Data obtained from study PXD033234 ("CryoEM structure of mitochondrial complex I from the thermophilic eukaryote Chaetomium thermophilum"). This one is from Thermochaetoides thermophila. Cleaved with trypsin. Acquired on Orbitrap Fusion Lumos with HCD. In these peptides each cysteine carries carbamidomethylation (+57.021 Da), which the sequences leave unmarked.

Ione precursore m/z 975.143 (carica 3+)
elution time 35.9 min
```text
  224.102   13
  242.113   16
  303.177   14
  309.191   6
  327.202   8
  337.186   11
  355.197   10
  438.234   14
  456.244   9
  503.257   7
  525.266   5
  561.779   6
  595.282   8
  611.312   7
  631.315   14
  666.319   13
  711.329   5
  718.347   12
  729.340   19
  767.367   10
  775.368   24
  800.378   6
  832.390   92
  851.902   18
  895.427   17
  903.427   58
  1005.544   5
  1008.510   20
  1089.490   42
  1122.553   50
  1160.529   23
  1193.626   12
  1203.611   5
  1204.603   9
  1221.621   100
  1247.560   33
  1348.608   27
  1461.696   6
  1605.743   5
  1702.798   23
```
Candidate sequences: {"SEAGLHATQLNVPGSLTSADAAGGSGAAEGAR": "almost certain"}
Modifications: none
Theoretical neutral mass: 2922.4068 Da
Explained intensity: 91%
Bonds covered: 20 of 31
Organism: Chaetomium thermophilum
Matched peaks: 303.177: y3, 503.257: y5, 631.315: y7, 718.347: y8, 775.368: y9, 832.390: y10, 903.427: y11, 1089.490: y13, 1160.529: y14, 1247.560: y15, 1348.608: y16, 1461.696: y17, 1605.743: y19, 1702.798: y20, 851.902: y20++, 595.282: b6, 666.319: b7, 767.367: b8, 895.427: b9, 1008.510: b10, 1122.553: b11, 561.779: b11++, 1221.621: b12, 611.312: b12++, 1203.611: b12-H2O, 1204.603: b12-NH3, 1193.626: a12, 224.102: int(PGS-H2O), 242.113: int(PGS), 327.202: int(LNV), 355.197: int(PGSL), 456.244: int(PGSLT)